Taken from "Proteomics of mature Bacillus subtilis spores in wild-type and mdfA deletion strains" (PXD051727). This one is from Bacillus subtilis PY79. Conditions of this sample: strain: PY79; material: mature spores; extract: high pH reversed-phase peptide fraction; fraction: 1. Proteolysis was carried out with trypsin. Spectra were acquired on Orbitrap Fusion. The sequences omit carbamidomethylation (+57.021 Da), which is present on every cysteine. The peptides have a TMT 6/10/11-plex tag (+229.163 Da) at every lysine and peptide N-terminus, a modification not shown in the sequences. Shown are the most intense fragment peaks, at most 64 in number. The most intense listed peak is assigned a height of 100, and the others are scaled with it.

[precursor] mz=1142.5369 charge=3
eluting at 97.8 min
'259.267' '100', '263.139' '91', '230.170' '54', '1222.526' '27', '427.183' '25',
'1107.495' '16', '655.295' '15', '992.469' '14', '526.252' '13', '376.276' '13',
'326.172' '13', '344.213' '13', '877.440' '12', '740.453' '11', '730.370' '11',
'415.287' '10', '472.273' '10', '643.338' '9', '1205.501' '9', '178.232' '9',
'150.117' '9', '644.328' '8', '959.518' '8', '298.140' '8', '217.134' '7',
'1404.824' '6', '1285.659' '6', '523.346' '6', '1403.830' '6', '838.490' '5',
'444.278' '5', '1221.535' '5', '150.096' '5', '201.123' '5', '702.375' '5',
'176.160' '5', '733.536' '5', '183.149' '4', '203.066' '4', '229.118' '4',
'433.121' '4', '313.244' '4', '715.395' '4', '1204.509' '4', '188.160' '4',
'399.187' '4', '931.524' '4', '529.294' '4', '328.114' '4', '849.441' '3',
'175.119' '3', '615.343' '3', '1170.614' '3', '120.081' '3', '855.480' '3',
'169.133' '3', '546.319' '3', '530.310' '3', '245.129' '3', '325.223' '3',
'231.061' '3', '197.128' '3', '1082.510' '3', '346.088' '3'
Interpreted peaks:
ion	m/z
imm. F	120.081
intact tag	230.170
y2-H2O	245.129
y2	263.139
int PID	326.172
int DDP	328.114
b1	344.213
int DDD	346.088
int SDDD	433.121
a2	444.278
b2	472.273
b3	529.294
a4	615.343
b4	643.338
a5	702.375
b5	730.370
a6	849.441
b6	877.440
b9-NH3	1204.509
b9	1221.535
Best candidate: NQGNSFNDDPFANDGKPIDISDDDLPF
Probability correct: 90%
Modified residues: only the fixed ones; Calculated monoisotopic mass: 3424.6101 Da; Matched intensity: 39%; Bonds covered: 8 of 26; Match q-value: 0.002; Source protein: Single-stranded DNA-binding protein A (ssbA, P37455); Order not fixed by the main ion series: N7-D9, P10-L25, P26-F27